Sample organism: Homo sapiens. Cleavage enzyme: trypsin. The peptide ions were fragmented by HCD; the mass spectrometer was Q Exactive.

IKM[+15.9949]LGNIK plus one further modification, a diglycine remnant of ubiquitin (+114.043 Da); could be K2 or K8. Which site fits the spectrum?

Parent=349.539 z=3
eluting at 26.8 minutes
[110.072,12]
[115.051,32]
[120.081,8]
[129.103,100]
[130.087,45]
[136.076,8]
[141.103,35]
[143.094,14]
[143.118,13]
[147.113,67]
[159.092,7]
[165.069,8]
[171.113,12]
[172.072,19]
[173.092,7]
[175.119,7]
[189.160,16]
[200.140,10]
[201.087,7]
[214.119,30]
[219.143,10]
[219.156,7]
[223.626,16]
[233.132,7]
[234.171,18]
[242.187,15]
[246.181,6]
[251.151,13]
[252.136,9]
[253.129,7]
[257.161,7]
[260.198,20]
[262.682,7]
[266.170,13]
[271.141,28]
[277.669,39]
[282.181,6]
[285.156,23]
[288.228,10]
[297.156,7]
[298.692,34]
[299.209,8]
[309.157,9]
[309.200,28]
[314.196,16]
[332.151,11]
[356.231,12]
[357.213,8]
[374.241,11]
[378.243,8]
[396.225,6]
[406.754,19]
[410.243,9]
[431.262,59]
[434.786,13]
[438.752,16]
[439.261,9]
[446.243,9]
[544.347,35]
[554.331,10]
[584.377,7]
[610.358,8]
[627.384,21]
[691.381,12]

Evidence: y1 at 147.113, y4 at 431.262 and y5 at 544.347. Fits K2. Does not fit K8. The modification is located at K2, i.e. IK[+114.0429]M[+15.9949]LGNIK.

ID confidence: confident, 99%
Peak annotations: 129.103: y1-H2O, 130.087: y1-NH3, 147.113: y1, 242.187: y2-H2O, 252.136: b3++, 260.198: y2, 285.156: internal LGN, 356.231: b2, 357.213: y3-NH3, 374.241: y3, 431.262: y4, 544.347: y5, 627.384: y6-CH4SO, 691.381: y6